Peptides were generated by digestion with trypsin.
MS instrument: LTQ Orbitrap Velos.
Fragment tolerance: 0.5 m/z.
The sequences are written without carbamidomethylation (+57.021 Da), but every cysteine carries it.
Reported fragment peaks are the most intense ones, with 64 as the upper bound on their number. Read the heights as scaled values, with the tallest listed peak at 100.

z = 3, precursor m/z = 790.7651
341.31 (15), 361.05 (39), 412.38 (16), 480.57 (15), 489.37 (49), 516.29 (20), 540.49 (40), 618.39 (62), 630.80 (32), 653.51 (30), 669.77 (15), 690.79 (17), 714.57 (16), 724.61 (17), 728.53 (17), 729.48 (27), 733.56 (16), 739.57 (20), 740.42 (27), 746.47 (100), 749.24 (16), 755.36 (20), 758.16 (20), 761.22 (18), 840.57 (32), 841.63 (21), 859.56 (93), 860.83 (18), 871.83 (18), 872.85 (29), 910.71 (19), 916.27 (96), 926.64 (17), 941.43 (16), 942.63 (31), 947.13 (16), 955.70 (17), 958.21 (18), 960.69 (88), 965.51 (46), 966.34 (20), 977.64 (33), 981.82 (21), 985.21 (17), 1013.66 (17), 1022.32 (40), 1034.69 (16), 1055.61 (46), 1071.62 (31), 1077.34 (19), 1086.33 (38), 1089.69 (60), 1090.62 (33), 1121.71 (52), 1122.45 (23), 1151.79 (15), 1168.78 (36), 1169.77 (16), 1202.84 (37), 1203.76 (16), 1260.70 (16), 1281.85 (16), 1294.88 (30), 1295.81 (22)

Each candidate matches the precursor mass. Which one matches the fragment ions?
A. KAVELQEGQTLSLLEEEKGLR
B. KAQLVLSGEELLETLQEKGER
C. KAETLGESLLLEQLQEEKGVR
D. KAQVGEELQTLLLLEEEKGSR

Option B: KAQLVLSGEELLETLQEKGER. Matches (b and y ions) = 6 for A, 22 for B, 4 for C and 5 for D.

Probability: 99%
Ions assigned: 489.37 = y_4 | 618.39 = y_5 | 746.47 = y_6 | 859.56 = y_7 | 960.69 = y_8 | 1089.69 = y_9 | 1202.84 = y_10 | 916.27 = y_16(2+) | 965.51 = y_17(2+) | 1022.32 = y_18(2+) | 1086.33 = y_19(2+) | 724.61 = y_19(3+) | 1121.71 = y_20(2+) | 540.49 = b_5 | 653.51 = b_6 | 740.42 = b_7 | 926.64 = b_9 | 1055.61 = b_10 | 1168.78 = b_11 | 1281.85 = b_12 | 728.53 = y_6-H2O | 729.48 = y_6-NH3 | 1077.34 = y_19-H2O(2+) | 1090.62 = y_9 isotope | 1169.77 = b_11 isotope | 1203.76 = y_10 isotope